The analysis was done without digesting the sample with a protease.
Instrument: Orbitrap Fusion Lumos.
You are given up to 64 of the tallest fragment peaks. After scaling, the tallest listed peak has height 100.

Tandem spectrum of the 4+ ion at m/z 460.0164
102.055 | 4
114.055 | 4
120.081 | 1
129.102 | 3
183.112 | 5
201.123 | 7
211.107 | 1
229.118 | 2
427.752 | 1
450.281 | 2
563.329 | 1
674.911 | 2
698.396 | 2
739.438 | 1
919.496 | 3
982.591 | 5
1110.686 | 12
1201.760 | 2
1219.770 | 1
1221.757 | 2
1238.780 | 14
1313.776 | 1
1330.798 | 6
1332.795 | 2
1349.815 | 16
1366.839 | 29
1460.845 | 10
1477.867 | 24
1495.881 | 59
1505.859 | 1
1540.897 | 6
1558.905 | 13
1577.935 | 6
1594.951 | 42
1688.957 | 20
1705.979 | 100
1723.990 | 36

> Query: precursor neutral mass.
Neutral mass: 1836.036 Da; formula: (m/z − 1.00728) × 4.

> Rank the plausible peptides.
[Acetyl]-AEVEQKKKRTFRKF, probability 99%

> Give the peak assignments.
y3: 450.28
y5: 698.40
y6²⁺: 427.75
y7: 982.59
y8: 1110.69
y9: 1238.78
y10: 1366.84
y11: 1495.88
y12: 1594.95
y13: 1723.99
b1: 114.06
y9-NH3: 1221.76
y10-NH3: 1349.82
y10-H2O²⁺: 674.91
y11-H2O: 1477.87
y11-H2O²⁺: 739.44
y12-NH3: 1577.94
y13-H2O: 1705.98
internal-EV-CO: 201.12
internal-EV-H2O: 211.11
internal-EV: 229.12
imm(E): 102.06
imm(F): 120.08

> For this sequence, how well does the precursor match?
The theoretical value, m/z 460.0165, yields a relative error of -0.3 ppm.

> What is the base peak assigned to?
The ion at m/z 1705.979 is y13-H2O, corresponding to the last 13 residues (EVEQKKKRTFRKF), charge 1+ after loss of water.

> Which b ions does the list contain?
b1.

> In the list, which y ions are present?
y3, y5, y6, y7, y8, y9, y10, y11, y12 and y13.